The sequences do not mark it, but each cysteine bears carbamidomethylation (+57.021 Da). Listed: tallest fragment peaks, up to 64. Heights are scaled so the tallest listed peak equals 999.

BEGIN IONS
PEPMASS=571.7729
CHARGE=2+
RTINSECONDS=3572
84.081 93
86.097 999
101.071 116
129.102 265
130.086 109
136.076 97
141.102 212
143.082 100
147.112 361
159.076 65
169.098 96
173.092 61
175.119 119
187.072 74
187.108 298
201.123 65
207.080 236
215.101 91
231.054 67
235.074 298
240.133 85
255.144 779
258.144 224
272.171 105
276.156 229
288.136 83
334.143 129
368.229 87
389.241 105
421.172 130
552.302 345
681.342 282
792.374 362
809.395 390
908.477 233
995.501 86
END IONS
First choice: M(ox)SVQEYIEK 99%
Chemical formula: C49H79N11O18S | Monoisotopic mass: 1141.5325 Da | Precursor error: -1.1 ppm | Bond coverage: 8 of 8 | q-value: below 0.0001 | From protein: phosphopyruvate hydratase (CHLRE_12g513200v5, A8JH98) | Location: 1-9 | Species: Chlamydomonas reinhardtii | Stretches of unproven order: none
Matched peaks: 147.112 y1 | 276.156 y2 | 389.241 y3 | 552.302 y4 | 681.342 y5 | 809.395 y6 | 908.477 y7 | 995.501 y8 | 235.074 b2 | 334.143 b3 | 129.102 y1-H2O | 130.086 y1-NH3 | 258.144 y2-H2O | 792.374 y6-NH3 | 207.080 a2 | 169.098 int(SV-H2O) | 187.108 int(SV) | 421.172 int(QEY) | 84.081 immonium K-NH3 | 86.097 immonium L/I | 101.071 immonium Q | 136.076 immonium Y

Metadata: The analysed material came from Chlamydomonas reinhardtii. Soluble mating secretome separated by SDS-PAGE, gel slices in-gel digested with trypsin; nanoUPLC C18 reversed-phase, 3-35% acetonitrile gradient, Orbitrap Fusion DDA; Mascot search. Experimental condition: material: soluble secretome of mating gametes; extract: SDS-PAGE gel slice, tryptic digest. The digesting enzyme was trypsin. MS instrument: Orbitrap Fusion.